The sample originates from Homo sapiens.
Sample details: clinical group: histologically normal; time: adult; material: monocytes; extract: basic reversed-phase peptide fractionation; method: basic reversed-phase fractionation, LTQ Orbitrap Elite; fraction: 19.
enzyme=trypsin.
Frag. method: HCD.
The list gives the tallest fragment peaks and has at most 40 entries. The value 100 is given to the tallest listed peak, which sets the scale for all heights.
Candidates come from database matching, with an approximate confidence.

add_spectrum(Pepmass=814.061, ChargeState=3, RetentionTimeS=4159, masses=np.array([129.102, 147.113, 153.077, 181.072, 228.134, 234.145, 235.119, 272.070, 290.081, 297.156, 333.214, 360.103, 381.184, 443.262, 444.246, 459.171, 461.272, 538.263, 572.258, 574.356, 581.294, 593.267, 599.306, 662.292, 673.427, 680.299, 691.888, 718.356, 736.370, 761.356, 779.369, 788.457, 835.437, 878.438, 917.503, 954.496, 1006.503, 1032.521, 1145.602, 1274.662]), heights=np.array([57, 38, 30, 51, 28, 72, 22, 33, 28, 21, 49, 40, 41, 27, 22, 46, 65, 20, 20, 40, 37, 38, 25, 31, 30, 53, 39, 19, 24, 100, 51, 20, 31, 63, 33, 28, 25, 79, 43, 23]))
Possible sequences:
1. (+43.01)-HPSVESVVQC(+57.02)EIDEDVIQVSK (confident, 99%)
Elemental formula: C102H166N28O39S
Theoretical neutral mass: 2439.1588 Da
Bond coverage: 16 of 20
Residues the ladder does not order: P2-E5, C10-E11
Assigned peaks: {"y1-H2O": 129.102, "y1": 147.113, "a1": 153.077, "b1": 181.072, "int(VQ)": 228.134, "y2": 234.145, "int(C(+57.02)E-H2O)": 272.070, "int(C(+57.02)E)": 290.081, "y3": 333.214, "int(DED)": 360.103, "b7-H2O²⁺": 381.184, "y4-H2O": 443.262, "y4-NH3": 444.246, "int(DEDV)": 459.171, "y4": 461.272, "y5": 574.356, "b5": 593.267, "int(PSVESV)": 599.306, "b6-H2O": 662.292, "y6": 673.427, "b6": 680.299, "b7-H2O": 761.356, "b7": 779.369, "y7": 788.457, "b8": 878.438, "y8": 917.503, "b9": 1006.503, "y9": 1032.521, "y10": 1145.602}